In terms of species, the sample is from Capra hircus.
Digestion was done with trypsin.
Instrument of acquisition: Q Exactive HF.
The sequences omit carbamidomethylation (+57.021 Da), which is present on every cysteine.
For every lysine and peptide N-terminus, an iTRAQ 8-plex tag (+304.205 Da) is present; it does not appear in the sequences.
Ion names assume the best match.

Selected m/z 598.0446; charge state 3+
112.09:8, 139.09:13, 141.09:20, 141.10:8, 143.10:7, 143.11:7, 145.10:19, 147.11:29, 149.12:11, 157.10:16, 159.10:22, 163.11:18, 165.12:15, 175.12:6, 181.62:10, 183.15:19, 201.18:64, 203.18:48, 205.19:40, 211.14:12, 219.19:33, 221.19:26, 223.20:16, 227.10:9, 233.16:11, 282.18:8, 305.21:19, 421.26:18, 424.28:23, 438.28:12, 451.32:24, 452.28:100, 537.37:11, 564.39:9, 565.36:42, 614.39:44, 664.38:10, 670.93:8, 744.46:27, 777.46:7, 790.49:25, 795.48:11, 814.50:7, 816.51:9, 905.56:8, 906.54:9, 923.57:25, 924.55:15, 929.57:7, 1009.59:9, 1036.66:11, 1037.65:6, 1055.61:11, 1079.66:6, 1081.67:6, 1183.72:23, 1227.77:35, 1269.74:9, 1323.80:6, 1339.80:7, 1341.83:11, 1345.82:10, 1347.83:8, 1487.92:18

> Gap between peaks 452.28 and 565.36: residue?
Measured gap 113.08 versus residue mass 113.08: a match to leucine or isoleucine (L/I).

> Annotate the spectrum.
112.09: immonium R-NH3, 282.18: int PLA, 424.28: a1, 451.32: y1, 452.28: b1, 537.37: a2, 564.39: y2, 565.36: b2, 614.39: y8++, 670.93: y9++, 790.49: y4, 929.57: y5-NH3, 1081.67: b7-H2O, 1227.77: y8, 1323.80: b9-H2O, 1341.83: b9

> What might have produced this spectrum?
{"FIPLARPEIK": "very high"}

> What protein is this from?
Deoxynucleoside triphosphate triphosphohydrolase SAMHD1 (A0A8C2SH29), residues 294 to 303; it is shared, with other genes numbering 7.

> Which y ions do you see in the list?
y1, y2, y4, y8 and y9.

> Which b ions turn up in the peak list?
b1, b2 and b9.